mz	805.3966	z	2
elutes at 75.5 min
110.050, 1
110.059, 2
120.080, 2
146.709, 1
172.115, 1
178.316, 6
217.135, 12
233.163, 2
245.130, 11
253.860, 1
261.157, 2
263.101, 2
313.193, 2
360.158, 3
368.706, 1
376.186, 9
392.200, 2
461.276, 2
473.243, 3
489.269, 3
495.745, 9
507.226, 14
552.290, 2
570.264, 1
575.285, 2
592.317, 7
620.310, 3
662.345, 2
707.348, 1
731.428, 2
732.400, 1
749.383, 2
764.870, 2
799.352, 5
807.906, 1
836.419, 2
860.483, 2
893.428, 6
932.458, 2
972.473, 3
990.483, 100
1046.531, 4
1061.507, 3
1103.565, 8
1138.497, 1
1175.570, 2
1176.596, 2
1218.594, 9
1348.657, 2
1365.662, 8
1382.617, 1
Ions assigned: 662.345 y6+, 749.383 y7+, 893.428 y9+, 990.483 y10+, 495.745 y10++, 1103.565 y11+, 552.290 y11++, 1218.594 y12+, 1365.662 y13+, 245.130 b2+, 392.200 b3+, 507.226 b4+, 620.310 b5+, 972.473 y10-H2O+, 217.135 a2+, 592.317 a5+, 263.101 int(FD), 376.186 int(LFD), 489.269 int(LFDL), 120.080 immonium F
Rank 1: MLFDLPGSSGTELSR
Confidence: near certain
Precursor error: -1.9 ppm; Share of listed intensity explained: 77%; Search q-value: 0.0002; Precursor neutral mass: 1608.779 Da; Order taken from the database: M1-L2, G7-S8, G10-R15
Apparently also in the isolation window: EHAWQFPQGGVEGEESLIEAAK/3 at m/z 804.72, with 731.428 y7+, 799.352 b6+, 1046.531 y10+, 1138.497 b10+, 1175.570 y11+

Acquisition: Species listed for the study: Yarrowia lipolytica and Rhodotorula toruloides. Experimental condition: strain: IFO0880; material: cells; method: label-free data-dependent acquisition, Orbitrap Fusion Lumos. The sample was digested using trypsin. Note that fragmentation was by HCD.